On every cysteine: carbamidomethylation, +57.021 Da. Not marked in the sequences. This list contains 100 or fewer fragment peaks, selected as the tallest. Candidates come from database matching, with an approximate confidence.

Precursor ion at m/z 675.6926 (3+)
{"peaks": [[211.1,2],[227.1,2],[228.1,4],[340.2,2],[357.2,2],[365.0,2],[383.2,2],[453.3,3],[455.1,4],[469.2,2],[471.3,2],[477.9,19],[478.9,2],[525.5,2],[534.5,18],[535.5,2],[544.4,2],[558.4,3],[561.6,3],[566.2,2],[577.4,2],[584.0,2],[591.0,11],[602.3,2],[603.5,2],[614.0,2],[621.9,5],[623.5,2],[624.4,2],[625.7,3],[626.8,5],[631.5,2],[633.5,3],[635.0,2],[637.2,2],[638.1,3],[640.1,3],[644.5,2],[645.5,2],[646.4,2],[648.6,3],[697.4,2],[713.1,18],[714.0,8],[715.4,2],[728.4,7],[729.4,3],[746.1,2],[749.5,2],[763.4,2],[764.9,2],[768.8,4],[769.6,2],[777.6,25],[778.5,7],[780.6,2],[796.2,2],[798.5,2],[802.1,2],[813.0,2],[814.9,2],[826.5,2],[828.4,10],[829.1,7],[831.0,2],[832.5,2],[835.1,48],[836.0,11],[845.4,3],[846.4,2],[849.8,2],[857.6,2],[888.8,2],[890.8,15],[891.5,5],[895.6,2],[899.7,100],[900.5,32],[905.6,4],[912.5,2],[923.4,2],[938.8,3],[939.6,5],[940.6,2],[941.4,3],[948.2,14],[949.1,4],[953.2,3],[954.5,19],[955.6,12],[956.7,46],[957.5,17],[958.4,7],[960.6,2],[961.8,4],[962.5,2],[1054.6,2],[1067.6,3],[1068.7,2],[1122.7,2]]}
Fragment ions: 728.4 (y6), 954.5 (y8), 477.9 (y8^2), 1067.6 (y9), 534.5 (y9^2), 591.0 (y10^2), 713.1 (y12^2), 777.6 (y13^2), 835.1 (y14^2), 899.7 (y15^2), 956.7 (y16^2), 228.1 (b2), 845.4 (b7), 455.1 (b4-NH3), 828.4 (b7-NH3), 890.8 (y15-H2O^2 or y15-NH3^2), 729.4 (y6 M+1), 846.4 (b7 M+1), 955.6 (y8 M+1), 1068.7 (y9 M+1)
Proposed sequence: LNEDELMILPEPQKVEK
How sure: 99%
Theoretical neutral mass: 2024.0500 Da; Precursor error: +2.9 ppm; Explained intensity: 58%; Backbone bonds with an ion: 9 of 16; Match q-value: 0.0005; Precursor neutral mass: 2024.056 Da; Order taken from the database: L6-M7, P10-E11, P12-K17

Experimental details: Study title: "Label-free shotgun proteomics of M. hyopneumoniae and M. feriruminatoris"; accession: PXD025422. The study's record names Mesomycoplasma hyopneumoniae 232 and Mycoplasma feriruminatoris. Sample conditions: strain: 232; material: cells; medium: Hayflick medium without glucose with 0.5% sodium pyruvate; time: 48 h growth. Digestion of the proteins employed trypsin. Data were collected with CID fragmentation on LTQ Orbitrap Velos. The fragment scans are low resolution (about ±0.5 m/z).